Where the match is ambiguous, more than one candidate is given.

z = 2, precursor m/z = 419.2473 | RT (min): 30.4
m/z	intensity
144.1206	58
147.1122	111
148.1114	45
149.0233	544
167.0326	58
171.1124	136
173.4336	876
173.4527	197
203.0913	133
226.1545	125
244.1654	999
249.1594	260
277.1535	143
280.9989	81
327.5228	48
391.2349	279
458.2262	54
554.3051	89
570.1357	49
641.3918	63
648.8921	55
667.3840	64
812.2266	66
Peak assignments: y1 (147.1122); y2 (244.1654); y3 (391.2349); y4 (554.3051); y5 (667.3840); b2 (171.1124); y2-H2O (226.1545)
Possible sequences:
- GILYFPK: 99%
Mods: none; Elemental formula: C43H64N8O9; Calculated monoisotopic mass: 836.4796 Da; Precursor mass error: +0.5 ppm; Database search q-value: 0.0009; Stretches of unproven order: G1-I2

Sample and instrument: Organism of origin: Clostridioides difficile 630. Recorded for this sample: strain: 630; material: cell lysate; extract: RNA-bait pull-down eluate (streptavidin beads). Protease for the digest: trypsin. Acquisition details: instrument Orbitrap Fusion, fragmentation HCD.